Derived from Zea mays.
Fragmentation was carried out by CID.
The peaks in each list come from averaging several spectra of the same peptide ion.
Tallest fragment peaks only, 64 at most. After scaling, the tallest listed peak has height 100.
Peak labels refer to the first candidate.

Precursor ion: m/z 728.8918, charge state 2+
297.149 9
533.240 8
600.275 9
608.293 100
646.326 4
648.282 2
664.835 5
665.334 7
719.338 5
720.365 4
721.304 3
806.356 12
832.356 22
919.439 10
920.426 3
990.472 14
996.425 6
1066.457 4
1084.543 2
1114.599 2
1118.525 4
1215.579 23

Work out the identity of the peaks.
297.15 PQA internal, 533.24 y4, 608.29 y10^2, 646.33 y5, 664.84 y11^2, 665.33 y11^2 isotope, 720.37 precursor-NH3^2, 806.36 y6, 919.44 y7, 990.47 y8, 1084.54 b9, 1118.53 y9, 1215.58 y10

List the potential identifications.
#1 KIPQAIC[+57.0215]IC[+57.0215]PTR, very strong, 99%

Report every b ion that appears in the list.
b9.

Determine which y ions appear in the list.
y4, y5, y6, y7, y8, y9, y10 and y11.

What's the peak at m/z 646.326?
What appears at m/z 646.326 is y5, namely the last 5 residues (ICPTR), charge 1+.